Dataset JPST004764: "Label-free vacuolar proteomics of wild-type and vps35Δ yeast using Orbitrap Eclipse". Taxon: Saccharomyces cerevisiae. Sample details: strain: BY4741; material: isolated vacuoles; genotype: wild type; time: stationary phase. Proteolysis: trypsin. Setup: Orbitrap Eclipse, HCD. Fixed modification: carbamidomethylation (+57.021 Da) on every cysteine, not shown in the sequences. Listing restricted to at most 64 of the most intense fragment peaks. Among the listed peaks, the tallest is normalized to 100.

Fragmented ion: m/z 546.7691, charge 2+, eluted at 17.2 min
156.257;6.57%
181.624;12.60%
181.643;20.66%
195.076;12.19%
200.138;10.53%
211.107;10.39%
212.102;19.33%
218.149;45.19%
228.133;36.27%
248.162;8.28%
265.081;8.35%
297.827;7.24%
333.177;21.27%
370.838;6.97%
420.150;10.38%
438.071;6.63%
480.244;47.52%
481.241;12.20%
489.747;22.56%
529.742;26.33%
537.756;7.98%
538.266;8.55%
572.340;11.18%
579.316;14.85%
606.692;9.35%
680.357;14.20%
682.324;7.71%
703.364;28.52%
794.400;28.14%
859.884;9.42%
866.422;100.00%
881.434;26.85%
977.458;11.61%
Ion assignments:
218.149  y(2) +AK
333.177  y(3) +D
480.244  y(4) +F
579.316  y(5) +V
680.357  y(6) +T
794.400  y(7) +N
881.434  y(8) +S
489.747  y(9)²⁺ +P
212.102  b(2) +NP
200.138  y(2)-H2O
481.241  y(9)-NH3²⁺
195.076  b(2)-NH3
537.756  parent-H2O²⁺
538.266  parent-NH3²⁺
Rank 1: NPSNTVFDAK
ID confidence: secure
Calculated monoisotopic mass: 1091.5247 Da | Error: -1.0 ppm | Share of listed intensity explained: 46% | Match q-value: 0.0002 | Precursor neutral mass: 1091.524 Da | Specificity: one end was not made by the enzyme | Stretches of unproven order: A9-K10